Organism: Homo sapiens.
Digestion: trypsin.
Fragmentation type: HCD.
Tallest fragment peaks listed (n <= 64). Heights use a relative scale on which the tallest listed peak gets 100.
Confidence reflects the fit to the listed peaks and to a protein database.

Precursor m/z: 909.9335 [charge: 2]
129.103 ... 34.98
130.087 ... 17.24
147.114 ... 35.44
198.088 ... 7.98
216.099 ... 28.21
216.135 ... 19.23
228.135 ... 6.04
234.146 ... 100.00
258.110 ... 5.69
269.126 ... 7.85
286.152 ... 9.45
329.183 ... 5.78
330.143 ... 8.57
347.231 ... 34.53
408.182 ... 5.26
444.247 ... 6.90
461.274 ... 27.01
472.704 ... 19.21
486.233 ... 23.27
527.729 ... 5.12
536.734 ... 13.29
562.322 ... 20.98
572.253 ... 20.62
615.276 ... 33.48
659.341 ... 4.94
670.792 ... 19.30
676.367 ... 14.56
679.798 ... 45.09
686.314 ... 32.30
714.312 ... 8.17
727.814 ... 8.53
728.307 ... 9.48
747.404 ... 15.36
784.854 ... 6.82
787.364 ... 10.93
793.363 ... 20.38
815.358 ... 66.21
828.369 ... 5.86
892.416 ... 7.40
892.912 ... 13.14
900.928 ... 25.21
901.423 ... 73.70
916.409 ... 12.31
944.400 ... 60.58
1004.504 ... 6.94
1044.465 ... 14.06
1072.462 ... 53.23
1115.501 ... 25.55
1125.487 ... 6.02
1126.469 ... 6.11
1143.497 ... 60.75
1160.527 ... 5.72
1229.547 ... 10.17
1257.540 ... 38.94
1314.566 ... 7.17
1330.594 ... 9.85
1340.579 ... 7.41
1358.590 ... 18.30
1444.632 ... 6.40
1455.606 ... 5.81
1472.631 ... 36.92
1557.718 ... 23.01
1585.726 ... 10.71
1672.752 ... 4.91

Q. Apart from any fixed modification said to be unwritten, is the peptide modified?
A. Yes, it bears deamidation on Q2.

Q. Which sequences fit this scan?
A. RQ(deam)AEEAEEQANTNLSK
Est. probability: 0.99
Next best: -

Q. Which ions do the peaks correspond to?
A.
* 234.146 = y2
* 901.423 = prec-NH3++
* 815.358 = b7
* 1143.497 = b10
* 944.400 = b8
* 1072.462 = b9
* 679.798 = b12++
* 1257.540 = b11
* 1472.631 = b13
* 147.114 = y1
* 129.103 = y1-H2O
* 347.231 = y3
* 615.276 = b5
* 686.314 = b6
* 216.099 = int. NT
* 461.274 = y4
* 1115.501 = a10
* 900.928 = prec-H2O++
* 486.233 = b4
* 1557.718 = a14
* 562.322 = y5
* 572.253 = b10++
* 793.363 = b14++
* 670.792 = b12-H2O++
* 216.135 = y2-H2O
* 472.704 = b8++
* 1358.590 = b12
* 130.087 = y1-NH3
* 747.404 = y7
* 676.367 = y6
* 1044.465 = a9
* 536.734 = b9++
* 916.409 = a8
* 787.364 = a7
* 1585.726 = b14
* 1229.547 = a11
* 1330.594 = a12
* 728.307 = b13-NH3++
* 286.152 = b2
* 330.143 = int. NTN
* 727.814 = b13-H2O++
* 198.088 = int. NT-H2O
* 269.126 = b2-NH3
* 1340.579 = b12-H2O
* 1004.504 = y9
* 444.247 = y4-NH3
* 784.854 = b14-NH3++
* 1444.632 = a13
* 1126.469 = b10-NH3
* 228.135 = int. NL
* 1125.487 = b10-H2O
* 828.369 = b15-NH3++
* 1455.606 = b13-NH3
* 329.183 = int. TNL
* 258.110 = int. EQ
* 527.729 = b9-H2O++
* 659.341 = y6-NH3
* 1672.752 = b15

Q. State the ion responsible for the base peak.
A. Peak m/z 234.146 -> y2: the last 2 residues (SK), charge 1+.